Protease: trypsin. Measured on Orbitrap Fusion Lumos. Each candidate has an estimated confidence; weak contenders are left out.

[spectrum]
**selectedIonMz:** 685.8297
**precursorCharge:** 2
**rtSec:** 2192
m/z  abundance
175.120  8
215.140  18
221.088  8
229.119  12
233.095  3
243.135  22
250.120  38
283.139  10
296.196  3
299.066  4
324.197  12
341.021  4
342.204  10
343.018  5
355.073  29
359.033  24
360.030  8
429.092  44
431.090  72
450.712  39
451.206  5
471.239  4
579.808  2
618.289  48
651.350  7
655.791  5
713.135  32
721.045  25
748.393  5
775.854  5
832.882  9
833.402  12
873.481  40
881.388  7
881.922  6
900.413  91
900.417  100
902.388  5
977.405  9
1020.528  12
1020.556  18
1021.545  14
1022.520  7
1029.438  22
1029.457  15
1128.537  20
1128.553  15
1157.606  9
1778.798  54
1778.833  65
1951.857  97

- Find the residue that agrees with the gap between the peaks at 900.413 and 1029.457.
  The gap is 129.044, which matches glutamate (E), residue mass 129.043.

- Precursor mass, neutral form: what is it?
  1369.645 Da, i.e. (m/z − 1.00728) × 2.

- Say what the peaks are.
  {"175.12": "y1", "618.29": "y4", "900.41": "y7", "450.71": "y7²⁺", "1029.46": "y8", "1128.54": "y9", "243.14": "b2", "342.20": "b3", "471.24": "b4", "324.20": "b3-H2O", "833.40": "b8-NH3", "215.14": "a2", "283.14": "PGQ internal"}

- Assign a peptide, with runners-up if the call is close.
  EIVEPGQPC[+57.0215]WR, probability 0.99